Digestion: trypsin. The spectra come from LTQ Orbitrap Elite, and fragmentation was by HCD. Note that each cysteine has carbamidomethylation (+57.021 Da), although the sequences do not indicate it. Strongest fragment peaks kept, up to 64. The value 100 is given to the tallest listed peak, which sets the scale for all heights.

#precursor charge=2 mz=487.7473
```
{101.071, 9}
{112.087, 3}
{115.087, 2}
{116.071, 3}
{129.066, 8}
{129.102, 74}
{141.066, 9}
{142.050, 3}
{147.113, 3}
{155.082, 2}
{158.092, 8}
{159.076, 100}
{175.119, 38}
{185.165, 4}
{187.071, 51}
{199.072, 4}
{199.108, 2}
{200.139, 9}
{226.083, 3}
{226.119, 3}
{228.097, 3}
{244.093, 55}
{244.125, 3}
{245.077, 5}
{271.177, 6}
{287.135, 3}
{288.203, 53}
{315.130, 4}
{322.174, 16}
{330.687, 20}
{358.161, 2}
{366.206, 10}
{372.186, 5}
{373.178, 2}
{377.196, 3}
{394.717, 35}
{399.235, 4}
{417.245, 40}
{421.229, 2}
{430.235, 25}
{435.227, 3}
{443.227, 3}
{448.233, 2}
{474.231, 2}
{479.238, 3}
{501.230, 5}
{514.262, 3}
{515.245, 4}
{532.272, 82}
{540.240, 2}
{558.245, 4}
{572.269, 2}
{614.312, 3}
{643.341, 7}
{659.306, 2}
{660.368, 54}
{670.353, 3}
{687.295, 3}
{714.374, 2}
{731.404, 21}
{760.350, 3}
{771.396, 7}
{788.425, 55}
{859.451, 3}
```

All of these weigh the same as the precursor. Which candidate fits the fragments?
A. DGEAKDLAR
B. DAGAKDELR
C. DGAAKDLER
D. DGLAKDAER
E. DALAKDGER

B; DAGAKDELR. b and y ions with a match: 4 for A, 16 for B, 13 for C, 3 for D and 7 for E.

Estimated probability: 0.99
Annotation:
a2: 159.08
y4: 532.27
b3: 244.09
y7: 788.43
y5: 660.37
y2: 288.20
b2: 187.07
y3: 417.25
y1: 175.12
y7^2: 394.72
y8^2: 430.24
y6: 731.40
y5^2: 330.69
y5-NH3^2: 322.17
y6^2: 366.21
AK internal: 200.14
AG-CO internal: 101.07
AG internal: 129.07
y1-NH3: 158.09
y5-NH3: 643.34
y7-NH3: 771.40
y2-NH3: 271.18
GAKD internal: 372.19
DE internal: 245.08
y3-H2O: 399.24
b4: 315.13
y4-NH3: 515.25
b5: 443.23
parent-NH3^2: 479.24
imm. R-NH3: 112.09
a4: 287.14
b3-H2O: 226.08
y4-H2O: 514.26
b7: 687.30
b6-H2O: 540.24
y6-NH3: 714.37
y8-H2O^2: 421.23
DEL internal: 358.16